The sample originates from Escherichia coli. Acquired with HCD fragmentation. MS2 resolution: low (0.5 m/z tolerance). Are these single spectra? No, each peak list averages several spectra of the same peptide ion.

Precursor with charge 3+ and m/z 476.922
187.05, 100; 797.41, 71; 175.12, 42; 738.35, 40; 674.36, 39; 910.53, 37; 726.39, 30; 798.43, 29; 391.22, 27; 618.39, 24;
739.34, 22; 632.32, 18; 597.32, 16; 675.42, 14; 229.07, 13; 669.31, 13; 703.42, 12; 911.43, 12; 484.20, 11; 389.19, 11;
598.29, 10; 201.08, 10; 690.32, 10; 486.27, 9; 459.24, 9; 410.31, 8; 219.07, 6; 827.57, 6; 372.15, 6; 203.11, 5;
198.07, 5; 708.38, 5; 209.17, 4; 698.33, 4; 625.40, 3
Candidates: {"KPEEIEALMAAAR": "near certain, 99%"}
Mods: none
Calculated monoisotopic mass: 1427.7442 Da
Explained intensity: 45%
Backbone bonds with an ion: 6 of 12
Residues the ladder does not order: K1-E4, M9-A12
Annotation:
175.12,y1+
632.32,y6+
703.42,y7+
484.20,b4+
597.32,b5+
726.39,b6+
797.41,b7+
910.53,b8+
229.07,y2-NH3+
209.17,b2-NH3+
708.38,b6-H2O+
198.07,a2+
698.33,a6+
798.43,b7+ isotope
911.43,b8+ isotope